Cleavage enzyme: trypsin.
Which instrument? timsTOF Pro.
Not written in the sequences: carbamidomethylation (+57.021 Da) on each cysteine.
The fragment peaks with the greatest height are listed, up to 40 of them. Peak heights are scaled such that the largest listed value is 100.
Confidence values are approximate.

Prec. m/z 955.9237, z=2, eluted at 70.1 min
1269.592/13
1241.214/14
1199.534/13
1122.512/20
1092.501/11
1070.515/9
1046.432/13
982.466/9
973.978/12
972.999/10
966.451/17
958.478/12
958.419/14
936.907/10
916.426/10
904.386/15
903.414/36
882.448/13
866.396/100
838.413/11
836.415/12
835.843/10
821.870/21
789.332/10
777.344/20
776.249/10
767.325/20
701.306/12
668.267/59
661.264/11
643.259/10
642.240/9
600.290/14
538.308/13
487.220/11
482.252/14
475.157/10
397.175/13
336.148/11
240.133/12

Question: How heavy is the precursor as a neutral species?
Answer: 1909.833 Da. Working: subtract the proton mass 1.00728 from the m/z, then multiply by 2.

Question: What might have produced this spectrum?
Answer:
  HENTDAVVQQFMNQYS | 99%

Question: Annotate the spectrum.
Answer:
- y3, 397.18
- y6, 789.33
- b6, 668.27
- b7, 767.33
- b8, 866.40
- b10, 1122.51
- b11, 1269.59
- b14^2+, 821.87
- b15^2+, 903.41
- a8, 838.41